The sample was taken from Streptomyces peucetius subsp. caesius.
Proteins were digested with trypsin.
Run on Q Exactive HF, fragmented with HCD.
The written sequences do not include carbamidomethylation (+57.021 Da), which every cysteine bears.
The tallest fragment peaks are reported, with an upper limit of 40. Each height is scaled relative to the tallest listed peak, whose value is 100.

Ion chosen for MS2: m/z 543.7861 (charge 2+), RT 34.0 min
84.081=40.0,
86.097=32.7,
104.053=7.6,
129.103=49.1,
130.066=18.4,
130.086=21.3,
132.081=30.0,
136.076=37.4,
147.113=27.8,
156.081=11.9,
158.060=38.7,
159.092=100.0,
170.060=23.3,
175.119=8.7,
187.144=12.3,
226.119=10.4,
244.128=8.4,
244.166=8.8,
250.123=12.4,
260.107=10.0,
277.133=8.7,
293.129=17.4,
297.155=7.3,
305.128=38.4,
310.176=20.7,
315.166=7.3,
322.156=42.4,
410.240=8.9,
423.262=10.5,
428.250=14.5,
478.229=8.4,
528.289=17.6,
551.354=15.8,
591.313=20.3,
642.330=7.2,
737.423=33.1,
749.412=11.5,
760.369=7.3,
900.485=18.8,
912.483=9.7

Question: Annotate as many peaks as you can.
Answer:
m/z 84.081: immonium K-NH3
m/z 86.097: immonium L/I
m/z 129.103: y1-H2O
m/z 130.086: y1-NH3
m/z 136.076: immonium Y
m/z 147.113: y1
m/z 159.092: immonium W
m/z 244.128: internal-DK
m/z 310.176: y2
m/z 315.166: internal-ADK
m/z 322.156: a2
m/z 423.262: y3
m/z 428.250: internal-ADKL
m/z 478.229: internal-YADK
m/z 551.354: y4
m/z 737.423: y6
m/z 760.369: b6-NH3
m/z 900.485: y7

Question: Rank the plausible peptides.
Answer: WYADKLYK
Confidence: 99%